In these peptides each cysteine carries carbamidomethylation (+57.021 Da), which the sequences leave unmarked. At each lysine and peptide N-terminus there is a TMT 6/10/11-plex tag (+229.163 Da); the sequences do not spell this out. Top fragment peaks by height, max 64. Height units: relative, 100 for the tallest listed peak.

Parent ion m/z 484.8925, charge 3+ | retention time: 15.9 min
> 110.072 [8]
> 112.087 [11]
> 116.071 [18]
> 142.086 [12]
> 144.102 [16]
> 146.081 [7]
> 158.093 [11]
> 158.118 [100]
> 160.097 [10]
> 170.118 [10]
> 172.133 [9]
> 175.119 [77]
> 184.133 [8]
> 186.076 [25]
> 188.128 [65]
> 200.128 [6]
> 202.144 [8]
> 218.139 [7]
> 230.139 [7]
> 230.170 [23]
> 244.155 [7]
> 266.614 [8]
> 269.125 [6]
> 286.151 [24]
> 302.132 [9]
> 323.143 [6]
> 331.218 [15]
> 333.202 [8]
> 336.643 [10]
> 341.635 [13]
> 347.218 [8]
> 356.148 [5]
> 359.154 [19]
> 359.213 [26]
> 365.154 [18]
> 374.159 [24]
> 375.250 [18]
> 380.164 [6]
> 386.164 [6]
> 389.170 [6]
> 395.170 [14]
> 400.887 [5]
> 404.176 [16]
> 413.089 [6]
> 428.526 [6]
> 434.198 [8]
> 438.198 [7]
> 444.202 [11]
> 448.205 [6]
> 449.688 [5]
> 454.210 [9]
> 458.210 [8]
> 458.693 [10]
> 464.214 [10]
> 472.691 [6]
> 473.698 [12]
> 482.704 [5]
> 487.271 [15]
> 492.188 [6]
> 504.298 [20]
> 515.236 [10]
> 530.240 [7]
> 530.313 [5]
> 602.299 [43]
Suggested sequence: none found

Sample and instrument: Material from Mus musculus was analysed. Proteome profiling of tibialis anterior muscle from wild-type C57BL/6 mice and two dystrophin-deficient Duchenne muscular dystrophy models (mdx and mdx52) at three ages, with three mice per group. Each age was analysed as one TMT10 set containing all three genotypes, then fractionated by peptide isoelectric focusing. The sample: strain: C57BL/6 background; material: tibialis anterior muscle; health: mixed: healthy and Duchenne muscular dystrophy models; multiplexed genotypes: wild type, mdx, mdx52 (3 mice each); fraction: IEF fraction 48. The peptides result from digestion with trypsin. For these measurements the instrument was Q Exactive and fragmentation was done by HCD.